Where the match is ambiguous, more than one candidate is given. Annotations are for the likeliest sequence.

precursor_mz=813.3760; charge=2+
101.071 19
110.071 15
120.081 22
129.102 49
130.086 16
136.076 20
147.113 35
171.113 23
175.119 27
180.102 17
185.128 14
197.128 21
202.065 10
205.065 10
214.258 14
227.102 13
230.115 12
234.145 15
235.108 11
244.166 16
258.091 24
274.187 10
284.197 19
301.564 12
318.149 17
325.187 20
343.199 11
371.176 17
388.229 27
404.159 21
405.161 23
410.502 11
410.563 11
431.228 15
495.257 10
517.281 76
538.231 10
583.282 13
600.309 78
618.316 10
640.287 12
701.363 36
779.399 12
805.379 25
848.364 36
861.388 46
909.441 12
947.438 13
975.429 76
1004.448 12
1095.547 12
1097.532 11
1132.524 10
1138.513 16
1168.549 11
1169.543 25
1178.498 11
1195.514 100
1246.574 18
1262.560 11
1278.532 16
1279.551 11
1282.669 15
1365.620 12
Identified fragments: 1195.514 y(10), 600.309 y(5), 975.429 y(8), 861.388 y(7), 701.363 y(6), 175.119 y(1), 388.229 y(3), 171.113 b(2), 136.076 imm. Y, 284.197 b(3), 318.149 int. GLM[Oxidation], 431.228 b(4), 583.282 y(5)-NH3, 1178.498 y(10)-NH3, 274.187 y(2)
Top candidate: IGLM[Oxidation]GYNC[Carbamidomethyl]TPDNVR - 99%
Modified residues: oxidation on M4 and carbamidomethylation on C8; Elemental formula: C67H108N20O23S2; Monoisotopic mass: 1624.7338 Da
Probable co-eluting peptide: RFWQDDVGQGGFSK/2 at m/z 813.88, with 147.113 y(1), 234.145 y(2), 495.257 y(5), 618.316 b(4), 779.399 y(8), 848.364 b(6), 947.438 b(7)

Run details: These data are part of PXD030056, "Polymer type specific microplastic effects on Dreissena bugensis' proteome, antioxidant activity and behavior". Origin (species): Dreissena rostriformis bugensis. The sample: material: digestive gland. Digested with trypsin. Measurements were performed with Q Exactive HF-X as the instrument.